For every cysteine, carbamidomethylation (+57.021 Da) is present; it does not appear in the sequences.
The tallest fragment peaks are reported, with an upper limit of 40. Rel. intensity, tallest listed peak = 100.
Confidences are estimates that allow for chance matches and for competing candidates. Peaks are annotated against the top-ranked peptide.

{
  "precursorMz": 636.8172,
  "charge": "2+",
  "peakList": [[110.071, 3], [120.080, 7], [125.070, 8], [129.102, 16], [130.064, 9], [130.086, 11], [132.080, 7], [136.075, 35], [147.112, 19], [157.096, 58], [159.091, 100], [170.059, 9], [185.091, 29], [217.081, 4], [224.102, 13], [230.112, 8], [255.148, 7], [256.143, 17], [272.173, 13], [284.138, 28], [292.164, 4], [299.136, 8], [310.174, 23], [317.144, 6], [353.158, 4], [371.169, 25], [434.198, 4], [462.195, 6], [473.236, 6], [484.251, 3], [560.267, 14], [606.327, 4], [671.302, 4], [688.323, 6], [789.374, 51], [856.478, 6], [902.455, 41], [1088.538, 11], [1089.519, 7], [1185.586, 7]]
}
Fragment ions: 147.112 [y1], 310.174 [y2], 473.236 [y3], 560.267 [y4], 688.323 [y5], 789.374 [y6], 902.455 [y7], 1088.538 [y8], 1185.586 [y9], 185.091 [b2], 371.169 [b3], 484.251 [b4], 129.102 [y1-18], 130.086 [y1-17], 292.164 [y2-18], 671.302 [y5-17], 353.158 [b3-18], 157.096 [a2], 230.112 [TQ internal], 256.143 [PW-28 internal], 284.138 [PW internal], 317.144 [TQS internal], 136.075 [Y immonium], 159.091 [W immonium]
Putative IDs:
1. SPWLTQSYYK [0.99]
Molecular formula: C61H85N13O17
Calculated mass: 1271.6186 Da
Error: +0.9 ppm
Bonds covered: 9 of 9
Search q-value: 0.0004
Observed mass: 1271.620 Da
Order not fixed by the main ion series: none

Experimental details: For digestion, trypsin was used. Analysis was carried out on Q Exactive. Where isotope peaks gave a fragment's charge, it was converted to its singly charged m/z.